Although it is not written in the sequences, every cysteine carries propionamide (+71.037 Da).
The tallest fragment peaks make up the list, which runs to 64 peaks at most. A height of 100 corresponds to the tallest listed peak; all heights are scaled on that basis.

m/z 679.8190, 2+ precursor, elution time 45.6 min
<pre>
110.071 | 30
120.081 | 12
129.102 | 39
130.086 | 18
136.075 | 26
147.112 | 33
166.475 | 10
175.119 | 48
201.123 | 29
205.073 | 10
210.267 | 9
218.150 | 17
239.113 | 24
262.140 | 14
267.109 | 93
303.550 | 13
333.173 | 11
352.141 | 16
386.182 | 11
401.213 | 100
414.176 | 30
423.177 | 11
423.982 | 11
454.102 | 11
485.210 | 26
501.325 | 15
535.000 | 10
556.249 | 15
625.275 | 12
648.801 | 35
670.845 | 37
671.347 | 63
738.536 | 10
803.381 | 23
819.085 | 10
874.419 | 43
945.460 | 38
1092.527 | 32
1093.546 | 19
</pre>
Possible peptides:
* [Formyl]-THFAASVTDPER - fairly confident, 85%
Molecular formula: C58H87N17O21; Bonds covered: 6 of 11; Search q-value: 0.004; Taxon: Bos taurus; Residues whose order the peaks leave open: T1-H2, S6-D9, P10-E11
Matched peaks: 175.119 (y1) | 401.213 (y3) | 803.381 (y7) | 874.419 (y8) | 945.460 (y9) | 1092.527 (y10) | 267.109 (b2) | 414.176 (b3) | 485.210 (b4) | 556.249 (b5) | 625.275 (b6-H2O) | 239.113 (a2) | 386.182 (a3) | 201.123 (internal-VT) | 110.071 (H immonium) | 120.081 (F immonium)

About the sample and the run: The sample was prepared from Bos taurus. The sample: strain: German Holstein; material: kidney cortex and medulla; medium: total mixed ration, 15% crude protein. Cleavage enzyme: trypsin. Instrument of acquisition: Q Exactive HF.